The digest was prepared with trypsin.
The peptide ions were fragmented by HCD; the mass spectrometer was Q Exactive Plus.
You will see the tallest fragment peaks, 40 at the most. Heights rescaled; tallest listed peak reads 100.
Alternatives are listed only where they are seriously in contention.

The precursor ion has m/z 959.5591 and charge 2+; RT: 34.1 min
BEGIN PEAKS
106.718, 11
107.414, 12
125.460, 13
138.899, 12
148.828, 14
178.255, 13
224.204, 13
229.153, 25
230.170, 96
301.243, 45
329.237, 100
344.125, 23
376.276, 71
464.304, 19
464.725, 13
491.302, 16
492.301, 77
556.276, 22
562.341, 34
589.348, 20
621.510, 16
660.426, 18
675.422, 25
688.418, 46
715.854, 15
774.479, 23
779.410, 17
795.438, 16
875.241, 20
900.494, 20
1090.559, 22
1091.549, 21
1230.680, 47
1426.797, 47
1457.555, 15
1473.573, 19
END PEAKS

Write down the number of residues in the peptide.
Residues: 13.

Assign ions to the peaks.
376.276 is y1 +K(tmt) | 491.302 is y2 +D | 562.341 is y3 +A | 675.422 is y4 +I | 774.479 is y5 +V | 1230.680 is y9 | 1426.797 is y11 +PV | 795.438 is y12(2+) +Y | 329.237 is b1 +(tmt)-V | 492.301 is b2 +Y | 589.348 is b3 +P | 688.418 is b4 +V | 900.494 is b6 +PD | 301.243 is a1 | 464.304 is a2 | 660.426 is a4 | 344.125 is internal-PDM | 556.276 is internal-PDMLV | 230.170 is cleaved tag

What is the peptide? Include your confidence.
(tmt)-VYPVPDMLVIADK(tmt), probability 0.99

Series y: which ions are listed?
y1, y2, y3, y4, y5, y9, y11 and y12.

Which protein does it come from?
DNA polymerase epsilon subunit 2 (POLE2, Q5ZKQ6), residues 471 to 483.